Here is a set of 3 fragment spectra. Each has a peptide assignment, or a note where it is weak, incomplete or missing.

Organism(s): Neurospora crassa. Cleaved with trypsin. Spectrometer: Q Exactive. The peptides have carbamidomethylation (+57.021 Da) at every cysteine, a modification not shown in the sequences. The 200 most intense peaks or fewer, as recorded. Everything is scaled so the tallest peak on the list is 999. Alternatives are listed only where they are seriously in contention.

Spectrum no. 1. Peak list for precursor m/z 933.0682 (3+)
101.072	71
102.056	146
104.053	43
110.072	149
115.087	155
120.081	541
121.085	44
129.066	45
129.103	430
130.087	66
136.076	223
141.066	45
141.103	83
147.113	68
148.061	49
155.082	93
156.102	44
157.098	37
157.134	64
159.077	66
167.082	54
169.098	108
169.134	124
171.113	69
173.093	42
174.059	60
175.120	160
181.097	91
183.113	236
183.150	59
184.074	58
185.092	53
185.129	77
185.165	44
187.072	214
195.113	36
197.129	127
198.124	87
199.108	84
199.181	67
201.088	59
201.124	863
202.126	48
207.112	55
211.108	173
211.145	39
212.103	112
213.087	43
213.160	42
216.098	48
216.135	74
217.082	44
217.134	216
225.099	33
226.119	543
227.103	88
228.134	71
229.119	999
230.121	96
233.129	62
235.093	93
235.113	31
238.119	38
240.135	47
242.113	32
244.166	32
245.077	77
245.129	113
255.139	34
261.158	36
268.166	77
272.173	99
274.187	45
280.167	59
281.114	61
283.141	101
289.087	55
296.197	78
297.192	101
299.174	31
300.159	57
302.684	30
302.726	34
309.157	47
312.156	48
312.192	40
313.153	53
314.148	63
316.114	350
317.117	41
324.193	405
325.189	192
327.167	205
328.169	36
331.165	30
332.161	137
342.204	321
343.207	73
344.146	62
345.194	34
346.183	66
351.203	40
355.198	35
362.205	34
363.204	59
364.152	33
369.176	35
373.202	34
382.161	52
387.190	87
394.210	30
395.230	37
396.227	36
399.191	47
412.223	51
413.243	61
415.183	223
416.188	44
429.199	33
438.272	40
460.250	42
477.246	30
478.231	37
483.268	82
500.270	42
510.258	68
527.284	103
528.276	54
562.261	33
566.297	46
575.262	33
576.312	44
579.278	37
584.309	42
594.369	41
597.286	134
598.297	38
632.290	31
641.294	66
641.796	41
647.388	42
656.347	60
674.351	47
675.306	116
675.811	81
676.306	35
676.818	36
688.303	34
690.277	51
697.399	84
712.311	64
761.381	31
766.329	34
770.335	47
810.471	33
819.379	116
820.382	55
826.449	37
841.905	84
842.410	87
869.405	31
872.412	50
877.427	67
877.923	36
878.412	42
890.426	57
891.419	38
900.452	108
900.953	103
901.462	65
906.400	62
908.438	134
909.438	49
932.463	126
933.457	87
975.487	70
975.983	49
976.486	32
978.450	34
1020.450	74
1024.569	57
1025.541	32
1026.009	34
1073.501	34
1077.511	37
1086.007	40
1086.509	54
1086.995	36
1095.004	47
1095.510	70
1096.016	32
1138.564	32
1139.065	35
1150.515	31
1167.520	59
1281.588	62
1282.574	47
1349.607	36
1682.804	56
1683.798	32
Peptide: EVLAPFSMSHTNGRT(ph)T(ph)PVDSKFSE
Match confidence: 20%
Could also be: EVLAPFSMSHT(ph)NGRTT(ph)PVDSKFSE 15%; EVLAPFSMS(ph)HTNGRTT(ph)PVDSKFSE 15%; EVLAPFS(ph)MSHTNGRTT(ph)PVDSKFSE 10%; anything else 40%
Same sequence; the site is what is uncertain.
Fragment assignments (best match): 148.06 y1 | 235.09 y2 | 382.16 y3 | 510.26 y4 | 597.29 y5 | 712.31 y6 | 908.44 y8 | 229.12 b2 | 342.20 b3 | 413.24 b4 | 217.08 y2-H2O | 364.15 y3-H2O | 579.28 y5-H2O | 890.43 y8-H2O | 211.11 b2-H2O | 324.19 b3-H2O | 395.23 b4-H2O | 102.06 a1 | 201.12 a2 | 312.16 int. PVD | 313.15 int. DSK-H2O | 314.15 int. PFS-H2O | 331.17 int. DSK | 332.16 int. PFS | 345.19 int. SKF-H2O | 363.20 int. SKF | 399.19 int. PVDS | 478.23 int. DSKF | 527.28 int. PVDSK | 674.35 int. PVDSKF | 104.05 immonium M | 110.07 immonium H | 120.08 immonium F | 121.09 immonium F 13C | 202.13 a2 13C | 230.12 b2 13C | 343.21 b3 13C | 909.44 y8 13C

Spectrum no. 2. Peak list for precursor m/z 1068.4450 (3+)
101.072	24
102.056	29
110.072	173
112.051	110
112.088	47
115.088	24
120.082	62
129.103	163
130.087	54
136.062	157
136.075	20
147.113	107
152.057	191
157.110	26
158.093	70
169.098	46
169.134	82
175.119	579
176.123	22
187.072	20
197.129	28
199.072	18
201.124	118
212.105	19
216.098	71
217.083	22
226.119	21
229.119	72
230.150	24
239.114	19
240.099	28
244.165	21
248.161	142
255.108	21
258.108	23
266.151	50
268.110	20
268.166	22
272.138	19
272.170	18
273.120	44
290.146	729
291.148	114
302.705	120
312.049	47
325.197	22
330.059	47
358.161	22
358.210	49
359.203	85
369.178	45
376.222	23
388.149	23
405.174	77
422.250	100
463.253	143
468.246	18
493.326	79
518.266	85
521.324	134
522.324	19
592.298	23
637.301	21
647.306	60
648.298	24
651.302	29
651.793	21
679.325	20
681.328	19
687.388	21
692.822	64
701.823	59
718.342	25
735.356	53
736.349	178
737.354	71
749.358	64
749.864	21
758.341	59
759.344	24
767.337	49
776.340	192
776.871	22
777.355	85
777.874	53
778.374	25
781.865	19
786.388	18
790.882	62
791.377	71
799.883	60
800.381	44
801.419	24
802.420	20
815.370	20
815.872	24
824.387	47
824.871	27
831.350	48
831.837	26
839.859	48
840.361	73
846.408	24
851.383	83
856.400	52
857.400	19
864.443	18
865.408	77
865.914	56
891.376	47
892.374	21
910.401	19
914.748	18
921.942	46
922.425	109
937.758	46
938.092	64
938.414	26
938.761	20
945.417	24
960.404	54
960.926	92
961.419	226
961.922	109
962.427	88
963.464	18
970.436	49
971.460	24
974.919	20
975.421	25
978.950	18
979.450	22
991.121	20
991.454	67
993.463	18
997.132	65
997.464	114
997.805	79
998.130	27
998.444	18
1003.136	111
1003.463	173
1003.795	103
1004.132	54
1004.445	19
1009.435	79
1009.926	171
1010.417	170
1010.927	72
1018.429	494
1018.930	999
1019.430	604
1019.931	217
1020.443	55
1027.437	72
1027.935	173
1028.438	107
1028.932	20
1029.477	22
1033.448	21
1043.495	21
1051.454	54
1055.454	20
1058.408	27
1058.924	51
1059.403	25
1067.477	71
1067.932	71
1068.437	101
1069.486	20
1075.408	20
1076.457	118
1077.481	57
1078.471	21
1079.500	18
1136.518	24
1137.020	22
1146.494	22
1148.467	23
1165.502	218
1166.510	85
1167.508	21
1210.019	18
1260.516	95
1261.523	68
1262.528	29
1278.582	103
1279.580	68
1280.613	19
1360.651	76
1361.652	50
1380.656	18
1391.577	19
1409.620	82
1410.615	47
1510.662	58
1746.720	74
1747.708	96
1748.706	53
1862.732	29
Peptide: VPS(ph)RVPSS(ph)VGEEGDHTMINEADGSESQTK
Match confidence: 45%
Could also be: VPS(ph)RVPS(ph)SVGEEGDHTMINEADGSESQTK 40%; VPS(ph)RVPSSVGEEGDHT(ph)MINEADGSESQTK 10%
Same sequence; the site is what is uncertain.
Fragment assignments (best match): 147.11 y1 | 248.16 y2 | 376.22 y3 | 463.25 y4 | 592.30 y5 | 679.33 y6 | 736.35 y7 | 851.38 y8 | 922.43 y9 | 1051.45 y10 | 1165.50 y11 | 1278.58 y12 | 1409.62 y13 | 1510.66 y14 | 910.40 y17(2+) | 974.92 y18(2+) | 197.13 b2 | 129.10 y1-H2O | 130.09 y1-NH3 | 230.15 y2-H2O | 358.21 y3-H2O | 718.34 y7-H2O | 1033.45 y10-H2O | 1148.47 y11-NH3 | 815.37 y15-H2O(2+) | 266.15 b3-H3PO4 | 422.25 b4-H3PO4 | 521.32 b5-H3PO4 | 169.13 a2 | 101.07 immonium Q | 102.06 immonium E | 110.07 immonium H | 112.09 immonium R-NH3 | 522.32 b5-H3PO4 13C | 737.35 y7 13C | 815.87 y15-H2O(2+) 13C | 975.42 y18(2+) 13C | 1166.51 y11 13C | 1167.51 y11 13C2 | 1279.58 y12 13C | 1410.62 y13 13C

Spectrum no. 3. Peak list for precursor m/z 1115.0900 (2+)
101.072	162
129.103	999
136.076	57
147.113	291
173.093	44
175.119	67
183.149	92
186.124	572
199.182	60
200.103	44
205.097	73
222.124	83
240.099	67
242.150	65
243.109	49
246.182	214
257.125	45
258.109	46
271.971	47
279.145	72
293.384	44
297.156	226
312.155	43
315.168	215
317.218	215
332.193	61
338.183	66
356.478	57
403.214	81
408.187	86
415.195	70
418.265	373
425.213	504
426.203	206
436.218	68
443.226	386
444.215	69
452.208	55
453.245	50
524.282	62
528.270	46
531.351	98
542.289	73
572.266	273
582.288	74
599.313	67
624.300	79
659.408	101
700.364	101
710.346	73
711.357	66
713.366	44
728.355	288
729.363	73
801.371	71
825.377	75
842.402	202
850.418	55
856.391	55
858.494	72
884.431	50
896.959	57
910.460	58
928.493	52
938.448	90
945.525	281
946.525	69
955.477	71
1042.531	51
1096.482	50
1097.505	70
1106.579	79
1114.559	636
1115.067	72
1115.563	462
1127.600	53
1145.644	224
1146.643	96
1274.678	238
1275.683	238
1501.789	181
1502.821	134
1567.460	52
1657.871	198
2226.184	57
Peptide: (ac)-SGKQEGVNIESLSAQQLTAVK
Match confidence: 99%
Mods: acetylation on the N-terminus
Fragment assignments: 147.11 y1 | 246.18 y2 | 317.22 y3 | 418.27 y4 | 531.35 y5 | 659.41 y6 | 858.49 y8 | 945.53 y9 | 1145.64 y11 | 1274.68 y12 | 315.17 b3 | 443.23 b4 | 572.27 b5 | 728.36 b7 | 842.40 b8 | 955.48 b9 | 129.10 y1-H2O | 928.49 y9-NH3 | 297.16 b3-H2O | 425.21 b4-H2O | 426.20 b4-NH3 | 710.35 b7-H2O | 825.38 b8-NH3 | 938.45 b9-NH3 | 700.36 a7 | 1106.58 p-NH3(2+) | 173.09 int. TA | 186.12 int. GK | 200.10 int. AQ | 240.10 int. QE-H2O | 242.15 int. QL | 257.13 int. QQ | 258.11 int. QE | 415.20 int. SAQQ | 101.07 immonium Q | 729.36 b7 13C | 946.53 y9 13C | 1146.64 y11 13C | 1275.68 y12 13C